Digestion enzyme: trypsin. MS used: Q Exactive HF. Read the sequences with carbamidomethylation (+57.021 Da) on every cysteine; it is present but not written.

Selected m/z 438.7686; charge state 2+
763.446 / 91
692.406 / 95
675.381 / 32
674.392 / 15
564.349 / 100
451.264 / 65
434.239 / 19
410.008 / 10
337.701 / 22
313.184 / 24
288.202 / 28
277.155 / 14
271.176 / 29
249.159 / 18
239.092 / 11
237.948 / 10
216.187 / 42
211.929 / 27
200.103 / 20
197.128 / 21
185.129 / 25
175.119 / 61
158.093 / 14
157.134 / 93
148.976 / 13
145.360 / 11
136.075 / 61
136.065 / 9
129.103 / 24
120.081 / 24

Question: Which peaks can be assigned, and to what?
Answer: {"imm. Y": 136.075, "a2": 157.134, "y1-NH3": 158.093, "y1": 175.119, "b2": 185.129, "internal AQ": 200.103, "internal IY-CO": 249.159, "y2-NH3": 271.176, "internal IY": 277.155, "y2": 288.202, "b3": 313.184, "y3-NH3": 434.239, "y3": 451.264, "y4": 564.349, "y5-NH3": 675.381, "y5": 692.406, "y6": 763.446}

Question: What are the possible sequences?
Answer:
1) LAQIYLR	0.99

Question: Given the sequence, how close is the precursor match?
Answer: From the calculated m/z, 438.7687, an error of -0.3 ppm follows.

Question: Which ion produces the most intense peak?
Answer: At m/z 564.349: y4, corresponding to the last 4 residues (IYLR), charge 1+.